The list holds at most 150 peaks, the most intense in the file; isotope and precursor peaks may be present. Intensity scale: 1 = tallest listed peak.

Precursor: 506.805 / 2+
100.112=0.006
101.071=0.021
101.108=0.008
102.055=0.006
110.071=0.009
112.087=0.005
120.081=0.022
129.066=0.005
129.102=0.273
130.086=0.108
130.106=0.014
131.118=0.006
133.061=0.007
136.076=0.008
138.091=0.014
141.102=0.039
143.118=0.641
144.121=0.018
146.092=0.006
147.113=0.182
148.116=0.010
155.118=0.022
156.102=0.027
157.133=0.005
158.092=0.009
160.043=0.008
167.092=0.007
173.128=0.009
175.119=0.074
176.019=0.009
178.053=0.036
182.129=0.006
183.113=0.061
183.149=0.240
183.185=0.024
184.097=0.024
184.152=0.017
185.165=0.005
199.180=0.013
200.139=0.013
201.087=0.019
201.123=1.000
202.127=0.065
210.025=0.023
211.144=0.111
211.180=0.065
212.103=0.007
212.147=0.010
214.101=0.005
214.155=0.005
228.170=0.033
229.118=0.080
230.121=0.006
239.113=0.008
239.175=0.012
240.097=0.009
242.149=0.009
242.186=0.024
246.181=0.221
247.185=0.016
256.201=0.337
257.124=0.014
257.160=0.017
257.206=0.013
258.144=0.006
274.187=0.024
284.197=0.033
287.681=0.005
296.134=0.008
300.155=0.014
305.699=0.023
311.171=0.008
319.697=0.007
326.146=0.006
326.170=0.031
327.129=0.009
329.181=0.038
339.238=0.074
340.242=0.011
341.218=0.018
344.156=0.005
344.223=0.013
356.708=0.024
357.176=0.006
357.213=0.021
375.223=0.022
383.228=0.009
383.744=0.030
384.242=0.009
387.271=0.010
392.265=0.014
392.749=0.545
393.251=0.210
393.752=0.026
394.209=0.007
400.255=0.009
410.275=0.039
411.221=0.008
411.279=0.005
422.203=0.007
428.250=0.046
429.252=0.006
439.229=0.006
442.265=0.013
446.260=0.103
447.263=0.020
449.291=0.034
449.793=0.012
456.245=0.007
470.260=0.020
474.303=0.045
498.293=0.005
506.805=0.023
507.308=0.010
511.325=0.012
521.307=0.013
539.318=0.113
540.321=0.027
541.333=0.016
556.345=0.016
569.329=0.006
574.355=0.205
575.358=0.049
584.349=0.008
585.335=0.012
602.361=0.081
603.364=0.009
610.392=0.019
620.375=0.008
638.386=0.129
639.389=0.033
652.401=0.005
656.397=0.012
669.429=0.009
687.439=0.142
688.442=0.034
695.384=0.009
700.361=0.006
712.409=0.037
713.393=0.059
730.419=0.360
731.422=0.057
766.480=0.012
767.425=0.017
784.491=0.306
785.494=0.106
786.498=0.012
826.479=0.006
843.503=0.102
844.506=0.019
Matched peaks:
- 147.113: y1+ +K
- 246.181: y2+ +V
- 375.223: y3+ +E
- 446.260: y4+ +A
- 574.355: y5+ +K
- 287.681: y5++
- 687.439: y6+ +L
- 344.223: y6++
- 784.491: y7+ +P
- 392.749: y7++
- 449.291: y8++ +L
- 229.118: b2+ +DL
- 326.170: b3+ +P
- 638.386: b6+ +LKA
- 319.697: b6++
- 767.425: b7+ +E
- 129.102: y1-H2O+
- 130.086: y1-NH3+
- 228.170: y2-H2O+
- 357.213: y3-H2O+
- 428.250: y4-H2O+
- 556.345: y5-H2O+
- 669.429: y6-H2O+
- 766.480: y7-H2O+
- 383.744: y7-H2O++
- 620.375: b6-H2O+
- 201.123: a2+
- 610.392: a6+
- 498.293: precursor-NH3++
- 506.805: precursor++
- 183.149: internal LP-CO
- 200.139: internal KA
- 201.087: internal AE
- 211.144: internal LP
- 242.186: internal LK
- 300.155: internal AEV
- 311.171: internal KAE-H2O
- 329.181: internal KAE
- 339.238: internal PLK
- 410.275: internal PLKA
- 442.265: internal LKAE
- 539.318: internal PLKAE
- 101.108: imm K
- 102.055: imm E
- 130.106: y1-H2O+ M+1
- 148.116: y1+ M+1
- 184.152: internal LP-CO M+1
- 202.127: a2+ M+1
- 212.147: internal LP M+1
- 230.121: b2+ M+1
- 247.185: y2+ M+1
- 340.242: internal PLK M+1
- 393.251: y7++ M+1
- 393.752: y7++ M+2
- 411.279: internal PLKA M+1
- 429.252: y4-H2O+ M+1
- 447.263: y4+ M+1
- 449.793: y8++ M+1
- 507.308: precursor++ M+1
- 540.321: internal PLKAE M+1
- 575.358: y5+ M+1
- 639.389: b6+ M+1
- 688.442: y6+ M+1
- 785.494: y7+ M+1
- 786.498: y7+ M+2
Candidates: {"DLPLKAEVK": "99%"}
Monoisotopic mass: 1011.5964 Da | Matched intensity: 64% | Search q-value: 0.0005 | Residues the ladder does not order: none

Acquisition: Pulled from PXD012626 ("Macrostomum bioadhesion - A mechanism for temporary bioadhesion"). Source species: Macrostomum lignano. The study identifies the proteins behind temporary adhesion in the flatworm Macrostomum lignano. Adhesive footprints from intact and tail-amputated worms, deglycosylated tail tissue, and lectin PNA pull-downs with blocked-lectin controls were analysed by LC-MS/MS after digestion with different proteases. Conditions of this sample: strain: DV1; material: adhesive footprints. Digestion: trypsin. Instrument = Q Exactive; fragmentation = HCD.